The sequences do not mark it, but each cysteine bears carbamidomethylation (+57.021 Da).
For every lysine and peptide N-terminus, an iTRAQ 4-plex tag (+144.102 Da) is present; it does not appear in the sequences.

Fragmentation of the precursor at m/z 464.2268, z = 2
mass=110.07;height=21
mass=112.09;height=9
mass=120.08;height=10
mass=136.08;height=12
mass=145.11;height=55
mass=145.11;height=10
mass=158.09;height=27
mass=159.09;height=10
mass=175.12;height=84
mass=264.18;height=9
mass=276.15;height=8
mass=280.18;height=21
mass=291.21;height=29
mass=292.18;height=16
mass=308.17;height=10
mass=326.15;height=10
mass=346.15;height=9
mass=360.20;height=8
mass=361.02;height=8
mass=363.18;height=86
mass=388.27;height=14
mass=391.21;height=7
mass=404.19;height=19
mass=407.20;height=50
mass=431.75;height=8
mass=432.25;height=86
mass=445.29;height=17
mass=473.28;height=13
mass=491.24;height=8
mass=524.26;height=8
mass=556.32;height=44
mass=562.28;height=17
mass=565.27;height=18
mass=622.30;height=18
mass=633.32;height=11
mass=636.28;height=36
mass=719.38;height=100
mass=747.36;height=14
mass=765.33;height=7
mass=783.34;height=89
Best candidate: FSADGMR
Match confidence: 0.98
Mods: only the fixed ones
Chemical formula: C36[13C]3H62N11[15N]O12S
Calculated monoisotopic mass: 926.4402 Da
Share of listed intensity explained: 36%
Backbone bonds with an ion: 4 of 6
From protein: Leucine--tRNA ligase, cytoplasmic (Lars1, Q8BMJ2)
Protein positions: 736-742
Order not shown by the fragments: S2-D4
Annotation:
mass=110.07;height=21 ?
mass=112.09;height=9 imm R-NH3
mass=120.08;height=10 imm F
mass=136.08;height=12 ?
mass=145.11;height=55 cleaved tag
mass=145.11;height=10 ?
mass=158.09;height=27 y1-NH3
mass=159.09;height=10 ?
mass=175.12;height=84 y1
mass=264.18;height=9 a1
mass=276.15;height=8 ?
mass=280.18;height=21 ?
mass=291.21;height=29 ?
mass=292.18;height=16 b1
mass=308.17;height=10 ?
mass=326.15;height=10 ?
mass=346.15;height=9 y3-NH3
mass=360.20;height=8 ?
mass=361.02;height=8 ?
mass=363.18;height=86 y3
mass=388.27;height=14 ?
mass=391.21;height=7 ?
mass=404.19;height=19 ?
mass=407.20;height=50 ?
mass=431.75;height=8 ?
mass=432.25;height=86 ?
mass=445.29;height=17 ?
mass=473.28;height=13 ?
mass=491.24;height=8 ?
mass=524.26;height=8 ?
mass=556.32;height=44 ?
mass=562.28;height=17 ?
mass=565.27;height=18 b4
mass=622.30;height=18 b5
mass=633.32;height=11 ?
mass=636.28;height=36 y6
mass=719.38;height=100 ?
mass=747.36;height=14 ?
mass=765.33;height=7 ?
mass=783.34;height=89 ?

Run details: The biological source of the sample is Mus musculus. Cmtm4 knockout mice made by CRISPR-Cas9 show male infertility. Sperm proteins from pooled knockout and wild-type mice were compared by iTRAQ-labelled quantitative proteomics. Cleavage enzyme: trypsin. The mass spectrometer used for acquisition was Q Exactive.